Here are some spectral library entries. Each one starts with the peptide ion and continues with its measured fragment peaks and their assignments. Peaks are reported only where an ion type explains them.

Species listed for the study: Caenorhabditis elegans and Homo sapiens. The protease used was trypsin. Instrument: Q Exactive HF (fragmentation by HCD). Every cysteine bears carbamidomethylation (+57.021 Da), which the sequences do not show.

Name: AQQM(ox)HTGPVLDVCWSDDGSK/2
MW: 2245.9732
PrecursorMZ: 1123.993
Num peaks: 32
159.092 159 immonium W
200.102 291 b2+
234.145 121 y2+
239.113 109 internal HT
291.166 999 y3+
328.162 227 b3+
386.145 118 internal M(ox)HT
406.192 592 y4+
521.218 294 y5+
548.254 194 b5-CH4SO+
584.261 146 a5+
608.251 688 y6+
612.249 231 b5+
632.268 146 y11-H2O++
649.300 233 b6-CH4SO+
685.307 164 a6+
706.322 230 b7-CH4SO+
713.297 297 b6+
794.331 440 y7+
878.394 191 y16-NH3++
954.356 555 y8+
966.436 172 b9+
1053.430 507 y9+
1091.988 916 parent-CH4SO++
1114.985 206 parent-H2O++
1130.550 259 b11-CH4SO+
1168.452 328 y10+
1194.568 242 b11+
1281.531 354 y11+
1477.652 335 y13+
1534.675 799 y14+
1635.716 387 y15+
ID confidence: confident, 99%

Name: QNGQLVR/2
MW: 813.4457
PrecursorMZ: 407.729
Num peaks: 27
72.081 339 immonium V
84.044 575 immonium Q-NH3
86.096 714 immonium L/I
87.055 139 immonium N
101.071 317 a1+
112.087 44 immonium R-NH3
157.109 31 y1-H2O+
158.092 73 y1-NH3+
175.118 999 y1+
225.097 143 b2-H2O+
226.081 215 b2-NH3+
243.109 28 b2+
257.160 61 y2-NH3+
274.186 457 y2+
282.119 92 b3-H2O+
283.102 271 b3-NH3+
300.129 82 b3+
370.246 27 y3-NH3+
387.271 430 y3+
398.724 41 parent-H2O++
410.181 32 b4-H2O+
411.160 42 b4-NH3+
498.304 64 y4-NH3+
515.330 40 y4+
523.263 31 b5-H2O+
555.324 47 y5-NH3+
572.350 215 y5+
ID confidence: confident, 99%

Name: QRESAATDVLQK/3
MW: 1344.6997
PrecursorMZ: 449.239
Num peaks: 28
101.071 453 a1+
102.055 190 immonium E
129.102 999 y1-H2O+
130.086 514 y1-NH3+
147.112 685 y1+
257.159 251 y2-H2O+
258.143 524 y2-NH3+
268.137 110 b2-NH3+
275.170 328 y2+
285.165 85 b2+
316.148 189 internal TDV
388.253 470 y3+
483.227 197 b4-H2O+
484.215 152 b4-NH3+
487.326 300 y4+
501.239 321 b4+
544.283 301 a5+
554.259 163 b5-H2O+
555.254 202 b5-NH3+
572.277 632 b5+
602.347 294 y5+
615.318 224 a6+
626.297 77 b6-NH3+
643.314 297 b6+
703.397 220 y6+
774.436 79 y7+
841.379 82 b8-H2O+
859.387 157 b8+
ID confidence: confident, 99%

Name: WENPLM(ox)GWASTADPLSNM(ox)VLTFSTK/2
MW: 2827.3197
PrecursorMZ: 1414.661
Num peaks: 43
211.143 199 internal PL
244.092 90 internal EN
248.159 198 y2+
316.126 213 b2+
325.186 189 internal NPL
335.191 485 y3+
358.177 409 internal PLM(ox)
415.198 101 internal PLM(ox)G
430.172 246 b3+
472.219 93 internal NPLM(ox)
482.259 307 y4+
527.223 82 b4+
583.305 570 y5+
601.276 241 internal PLM(ox)GW
612.312 104 a5+
623.277 150 b5-NH3+
640.301 159 b5+
672.314 195 internal PLM(ox)GWA
696.392 507 y6+
723.344 100 b6-CH4SO+
770.319 115 b6-NH3+
780.363 140 b7-CH4SO+
787.344 229 b6+
795.457 222 y7+
966.446 104 b8-CH4SO+
992.529 105 y9-CH4SO+
1013.426 103 b8-NH3+
1030.430 213 b8+
1037.477 117 b9-CH4SO+
1056.524 111 y9+
1079.570 166 y10-CH4SO+
1126.535 97 y10-NH3+
1143.562 215 y10+
1289.704 907 y12-CH4SO+
1335.708 104 y12-H2O+
1336.688 125 y12-NH3+
1353.701 999 y12+
1468.727 198 y13+
1539.756 116 y14+
1640.799 158 y15+
1727.829 361 y16+
1798.868 263 y17+
2041.954 147 y19+
ID confidence: confident, 99%

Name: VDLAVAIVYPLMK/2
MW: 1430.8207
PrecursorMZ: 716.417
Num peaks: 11
129.102 388 y1-H2O+
130.087 253 y1-NH3+
136.076 999 immonium Y
147.113 427 y1+
215.103 359 b2+
278.153 247 y2+
328.188 475 b3+
399.223 267 b4+
488.289 951 y4+
651.359 386 y5+
934.542 285 y8+
ID confidence: confident, 99%

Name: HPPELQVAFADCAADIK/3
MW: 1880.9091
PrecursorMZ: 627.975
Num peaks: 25
130.086 255 y1-NH3+
147.113 414 y1+
235.118 201 b2+
260.196 362 y2+
314.159 70 b3-H2O+
332.171 88 b3+
334.140 84 internal FAD
347.102 162 internal ADC
375.223 122 y3+
418.138 210 internal ADCA
437.238 98 internal PPEL
446.261 146 y4+
461.207 245 b4+
517.298 90 y5+
556.285 88 b5-H2O+
565.296 146 internal PPELQ
574.295 354 b5+
684.347 105 b6-H2O+
702.354 999 b6+
773.427 106 a7+
792.355 336 y7+
801.427 351 b7+
872.460 335 b8+
1010.462 326 y9+
1081.506 111 y10+
ID confidence: confident, 99%